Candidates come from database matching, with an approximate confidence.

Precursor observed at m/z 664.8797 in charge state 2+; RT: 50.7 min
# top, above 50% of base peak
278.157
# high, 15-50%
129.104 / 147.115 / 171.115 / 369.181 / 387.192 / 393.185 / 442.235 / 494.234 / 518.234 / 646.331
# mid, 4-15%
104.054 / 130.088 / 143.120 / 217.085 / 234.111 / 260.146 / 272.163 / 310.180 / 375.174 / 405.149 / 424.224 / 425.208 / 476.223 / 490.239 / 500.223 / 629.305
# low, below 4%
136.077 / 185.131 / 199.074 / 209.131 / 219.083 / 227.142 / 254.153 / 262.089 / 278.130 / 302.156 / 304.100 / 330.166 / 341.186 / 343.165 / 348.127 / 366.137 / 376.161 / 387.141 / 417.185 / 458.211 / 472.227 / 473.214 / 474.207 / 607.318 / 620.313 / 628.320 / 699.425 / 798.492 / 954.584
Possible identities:
1. M[Oxidation]NLGVVTLNVPR	fairly high
Modifications: oxidation on M1; Theoretical neutral mass: 1327.7282 Da; Precursor error: +12.5 ppm; Explained intensity: 4%; Backbone bonds with an ion: 4 of 11; Neutral mass: 1327.745 Da
Assignments: 699.425 is y6 | 798.492 is y7 | 954.584 is y9 | 262.089 is b2 | 375.174 is b3 | 104.054 is immonium M

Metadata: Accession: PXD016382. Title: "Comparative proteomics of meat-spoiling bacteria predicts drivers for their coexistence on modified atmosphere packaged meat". Conditions of this sample: material: bacterial cells; medium: meat simulation medium; time: exponential growth phase. Proteolysis was carried out with trypsin. Fragmentation was carried out by HCD, with Q Exactive HF-X as the instrument.